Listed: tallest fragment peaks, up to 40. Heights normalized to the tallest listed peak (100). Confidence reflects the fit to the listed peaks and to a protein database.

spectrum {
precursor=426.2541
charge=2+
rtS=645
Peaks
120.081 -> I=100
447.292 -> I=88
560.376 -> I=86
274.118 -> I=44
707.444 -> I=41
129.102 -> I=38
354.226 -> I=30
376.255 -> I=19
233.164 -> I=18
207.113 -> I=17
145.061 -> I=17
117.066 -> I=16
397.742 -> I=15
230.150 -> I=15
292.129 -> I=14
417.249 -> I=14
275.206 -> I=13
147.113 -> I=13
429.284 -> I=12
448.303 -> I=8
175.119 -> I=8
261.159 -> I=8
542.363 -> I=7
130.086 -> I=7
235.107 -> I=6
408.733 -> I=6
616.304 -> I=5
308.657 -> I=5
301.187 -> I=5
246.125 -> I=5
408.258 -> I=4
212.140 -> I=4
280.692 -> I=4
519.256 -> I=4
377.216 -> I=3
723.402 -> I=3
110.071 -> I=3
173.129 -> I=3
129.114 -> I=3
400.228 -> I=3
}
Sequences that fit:
#1 GSFLATKK	0.99
Chemical formula: C39H66N10O11; Precursor mass error: +2.8 ppm; Intensity explained: 91%; Cleavages seen: 7 of 7; Protein's organism: Akkermansia muciniphila; Measured neutral mass: 850.494 Da
Matched peaks: 117.066 a2; 120.081 Imm-F; 129.102 y1-H2O; 130.086 y1-NH3; 145.061 b2; 147.113 y1; 207.113 internal SF-CO; 212.140 internal TK-H2O; 230.150 internal TK; 233.164 internal FL-CO; 235.107 internal SF; 261.159 internal FL; 274.118 b3-H2O; 275.206 y2; 280.692 y5++; 292.129 b3; 301.187 internal ATK; 354.226 y6++; 376.255 y3; 397.742 y7++; 417.249 parent-H2O++; 429.284 y4-H2O; 447.292 y4; 542.363 y5-H2O; 560.376 y5; 707.444 y6

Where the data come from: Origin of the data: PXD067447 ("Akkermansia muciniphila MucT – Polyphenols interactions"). The sample is from Akkermansia muciniphila ATCC BAA-835. Sample conditions: strain: MucT (ATCC BAA-835); material: cells; medium: basal medium; treatment: vehicle control; time: 12 h. Proteins were digested with trypsin. The instrument in this experiment was Orbitrap Exploris 480; ions were fragmented by HCD.